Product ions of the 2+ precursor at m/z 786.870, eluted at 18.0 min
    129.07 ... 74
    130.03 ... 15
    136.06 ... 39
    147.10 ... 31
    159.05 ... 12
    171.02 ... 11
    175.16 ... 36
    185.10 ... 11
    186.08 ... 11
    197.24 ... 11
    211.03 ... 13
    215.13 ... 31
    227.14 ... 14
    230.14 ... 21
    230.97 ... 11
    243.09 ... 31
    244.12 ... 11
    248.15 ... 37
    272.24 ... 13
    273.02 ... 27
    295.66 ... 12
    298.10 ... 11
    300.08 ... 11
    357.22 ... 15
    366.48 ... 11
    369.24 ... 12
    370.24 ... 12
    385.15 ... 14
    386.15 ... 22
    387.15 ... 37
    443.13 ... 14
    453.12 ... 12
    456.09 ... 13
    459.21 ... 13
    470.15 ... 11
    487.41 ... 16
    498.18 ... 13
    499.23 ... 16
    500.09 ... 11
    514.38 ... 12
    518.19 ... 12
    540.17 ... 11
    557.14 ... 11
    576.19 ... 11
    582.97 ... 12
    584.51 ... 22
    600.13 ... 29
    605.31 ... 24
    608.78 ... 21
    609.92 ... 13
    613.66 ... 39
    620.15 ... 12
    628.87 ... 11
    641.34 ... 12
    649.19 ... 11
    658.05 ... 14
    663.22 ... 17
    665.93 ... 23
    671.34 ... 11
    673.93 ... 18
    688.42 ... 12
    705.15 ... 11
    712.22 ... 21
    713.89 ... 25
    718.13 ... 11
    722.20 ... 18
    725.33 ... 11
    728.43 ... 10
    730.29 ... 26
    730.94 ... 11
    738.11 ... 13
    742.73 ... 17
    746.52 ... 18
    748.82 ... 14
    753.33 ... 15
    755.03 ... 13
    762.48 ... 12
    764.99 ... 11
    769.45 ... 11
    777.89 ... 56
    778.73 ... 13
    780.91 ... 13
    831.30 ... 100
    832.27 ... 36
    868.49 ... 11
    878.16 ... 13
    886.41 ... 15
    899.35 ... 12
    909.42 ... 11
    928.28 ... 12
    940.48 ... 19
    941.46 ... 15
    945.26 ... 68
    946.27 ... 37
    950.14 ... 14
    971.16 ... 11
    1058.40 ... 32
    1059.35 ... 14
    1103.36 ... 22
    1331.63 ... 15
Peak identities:
y1: 175.16
a2: 215.13
b2: 243.09
y3 or b4: 387.15
b5-NH3: 498.18
y4: 518.19
y5: 605.31
y12²⁺: 665.93
b7-NH3: 725.33
y13²⁺: 730.29
precursor-H2O²⁺: 777.89
y7: 831.30
y7 iso1: 832.27
y8: 945.26
y8 iso1: 946.27
y9: 1058.40
y9 iso1: 1059.35
Potential peptides: {"LESGQINPESMPDR": "99%"}
Mods: none
Molecular formula: C64H105N19O25S
Calculated mass: 1571.7250 Da
Bond coverage: 8 of 13
Residues the ladder does not order: S3-Q5, P8-E9, M11-D13

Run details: Organisms in this study: Drosophila melanogaster and Homo sapiens. Experimental condition: strain: S2. The enzyme used for digestion was trypsin. The mass spectrometer was Orbitrap Fusion. The fragment scans are low resolution (about ±0.5 m/z).